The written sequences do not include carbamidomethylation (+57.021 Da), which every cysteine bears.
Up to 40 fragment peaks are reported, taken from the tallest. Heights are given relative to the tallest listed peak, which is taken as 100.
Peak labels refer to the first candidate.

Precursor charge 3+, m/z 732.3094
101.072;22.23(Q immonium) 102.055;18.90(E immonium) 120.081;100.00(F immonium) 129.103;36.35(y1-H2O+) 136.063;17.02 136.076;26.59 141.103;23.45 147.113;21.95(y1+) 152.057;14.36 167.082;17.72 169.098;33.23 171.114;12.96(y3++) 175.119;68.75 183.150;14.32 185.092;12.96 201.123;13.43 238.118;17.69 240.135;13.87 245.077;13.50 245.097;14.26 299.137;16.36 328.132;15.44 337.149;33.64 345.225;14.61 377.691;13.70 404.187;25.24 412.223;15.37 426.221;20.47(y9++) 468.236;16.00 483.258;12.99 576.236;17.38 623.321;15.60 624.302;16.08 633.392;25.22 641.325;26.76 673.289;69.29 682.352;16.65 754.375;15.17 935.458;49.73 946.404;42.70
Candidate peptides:
#1 [+42.0106]-ES[+79.9663]PEFSAGM[+15.9949]RNQGPNGGPPK 0.30
#2 [+42.0106]-ESPEFS[+79.9663]AGM[+15.9949]RNQGPNGGPPK 0.15
#3 S[+79.9663]QDMQEVEEDRERPGGPR 0.10
#4 another sequence or form 0.45

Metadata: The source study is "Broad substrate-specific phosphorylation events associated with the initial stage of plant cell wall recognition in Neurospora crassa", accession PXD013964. Source organism: Neurospora crassa. Sample details: strain: FGSC 2489; genotype: wild type; medium: Vogel's salts, pre-grown on 2% sucrose; treatment: D-glucose; dose: 2 mM; time: 2 minute; extract: IMAC phosphopeptide enrichment. Proteolytic enzyme: trypsin. The mass spectrometer used for acquisition was Q Exactive.